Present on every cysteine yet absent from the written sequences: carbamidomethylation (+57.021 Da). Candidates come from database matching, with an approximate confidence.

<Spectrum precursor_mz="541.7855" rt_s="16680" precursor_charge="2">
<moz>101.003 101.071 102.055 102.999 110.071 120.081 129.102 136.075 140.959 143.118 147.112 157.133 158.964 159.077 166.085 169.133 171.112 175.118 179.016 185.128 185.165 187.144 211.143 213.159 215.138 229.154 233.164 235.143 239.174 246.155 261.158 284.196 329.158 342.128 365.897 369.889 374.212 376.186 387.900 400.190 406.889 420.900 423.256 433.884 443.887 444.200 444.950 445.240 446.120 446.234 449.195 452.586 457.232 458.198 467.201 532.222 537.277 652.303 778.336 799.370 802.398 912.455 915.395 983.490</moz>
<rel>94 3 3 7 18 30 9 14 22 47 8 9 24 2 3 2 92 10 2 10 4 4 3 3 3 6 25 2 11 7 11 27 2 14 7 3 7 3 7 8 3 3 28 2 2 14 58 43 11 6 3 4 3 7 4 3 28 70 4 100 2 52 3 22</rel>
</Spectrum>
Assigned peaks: Q immonium at 101.071; F immonium at 120.081; Y immonium at 136.075; a2+ at 143.118; int. AL-CO at 157.133; b2+ at 171.112; y1+ at 175.118; int. AL at 185.128; int. LF-CO at 233.164; y2+ at 246.155; int. LF at 261.158; b3+ at 284.196; y3+ at 374.212; int. LFD at 376.186; y6++ at 400.190; y4+ at 537.277; y5+ at 652.303; y6+ at 799.370; y7+ at 912.455; y8+ at 983.490
Plausible peptides:
  VALFDYQAR [99%]
Molecular formula: C50H75N13O14 | Cleavages seen: 8 of 8 | Organism: Homo sapiens | Measured neutral mass: 1081.556 Da | Residues whose order the peaks leave open: none

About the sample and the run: Taxonomy: Homo sapiens. Conditions of this sample: extract: multidrug inhibitor bead kinase enrichment; method: 2 m monolithic silica-C18 column, Q Exactive. The spectra were recorded with HCD fragmentation.